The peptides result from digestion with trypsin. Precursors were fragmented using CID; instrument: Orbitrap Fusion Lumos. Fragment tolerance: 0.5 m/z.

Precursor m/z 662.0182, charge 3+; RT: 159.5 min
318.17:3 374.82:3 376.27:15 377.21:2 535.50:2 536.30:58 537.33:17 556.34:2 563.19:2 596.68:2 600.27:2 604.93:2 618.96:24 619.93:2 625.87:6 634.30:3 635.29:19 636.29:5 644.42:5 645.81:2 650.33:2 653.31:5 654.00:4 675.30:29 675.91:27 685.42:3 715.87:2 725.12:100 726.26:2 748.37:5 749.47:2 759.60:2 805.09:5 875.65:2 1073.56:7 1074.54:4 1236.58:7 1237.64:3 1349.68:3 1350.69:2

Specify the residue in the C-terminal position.
Lysine, i.e. K.

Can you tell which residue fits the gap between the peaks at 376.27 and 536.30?
It works out to 160.03, which fits cysteine (C) with carbamidomethylation (residue mass 160.03).

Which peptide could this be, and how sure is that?
  [+229.1629]-NVLEGSDEYLVC[+57.0215]K[+229.1629]	99%

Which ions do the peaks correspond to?
318.17  y3++
374.82  y4++
376.27  y1+
377.21  y1+ 13C
536.30  y2+
556.34  b3+
618.96  b9++
635.29  y3+
636.29  y3+ 13C
650.33  y9++
675.30  b10++
685.42  b4+
725.12  b11++
748.37  y4+
749.47  y4+ 13C
805.09  b12++
1073.56  b8+
1074.54  b8+ 13C
1236.58  b9+
1237.64  b9+ 13C
1349.68  b10+
1350.69  b10+ 13C